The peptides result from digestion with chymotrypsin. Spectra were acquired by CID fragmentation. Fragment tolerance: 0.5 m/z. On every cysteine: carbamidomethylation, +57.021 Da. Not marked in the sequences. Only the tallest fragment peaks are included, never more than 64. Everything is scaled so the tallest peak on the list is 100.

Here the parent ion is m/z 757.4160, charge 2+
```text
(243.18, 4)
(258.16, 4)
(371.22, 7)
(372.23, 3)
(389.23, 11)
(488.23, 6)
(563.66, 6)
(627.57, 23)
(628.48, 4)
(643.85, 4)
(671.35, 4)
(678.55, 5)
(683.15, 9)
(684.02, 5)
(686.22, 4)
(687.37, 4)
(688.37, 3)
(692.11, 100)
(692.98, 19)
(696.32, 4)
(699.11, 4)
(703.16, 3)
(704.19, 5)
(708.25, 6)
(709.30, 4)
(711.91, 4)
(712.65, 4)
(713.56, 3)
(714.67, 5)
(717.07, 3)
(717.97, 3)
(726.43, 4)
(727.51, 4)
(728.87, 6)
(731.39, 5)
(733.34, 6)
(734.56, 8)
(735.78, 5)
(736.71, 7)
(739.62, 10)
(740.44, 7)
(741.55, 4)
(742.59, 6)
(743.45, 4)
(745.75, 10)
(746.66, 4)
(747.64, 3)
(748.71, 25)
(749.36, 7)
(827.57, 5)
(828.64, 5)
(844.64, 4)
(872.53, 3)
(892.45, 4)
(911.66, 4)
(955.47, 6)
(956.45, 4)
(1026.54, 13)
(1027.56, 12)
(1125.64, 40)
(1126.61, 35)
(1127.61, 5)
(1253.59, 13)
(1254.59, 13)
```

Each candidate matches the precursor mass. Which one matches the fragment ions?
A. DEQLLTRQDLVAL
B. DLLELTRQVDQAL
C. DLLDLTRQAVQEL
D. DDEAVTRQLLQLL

C = DLLDLTRQAVQEL.

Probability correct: 0.98
Ion assignments:
389.23: y3
488.23: y4
671.35: b6
827.57: b7
955.47: b8
1026.54: b9
1125.64: b10
1253.59: b11
627.57: b11++
692.11: b12++
243.18: y2-H2O
371.22: y3-H2O
748.71: p-H2O++
956.45: b8 isotope
1126.61: b10 isotope
1254.59: b11 isotope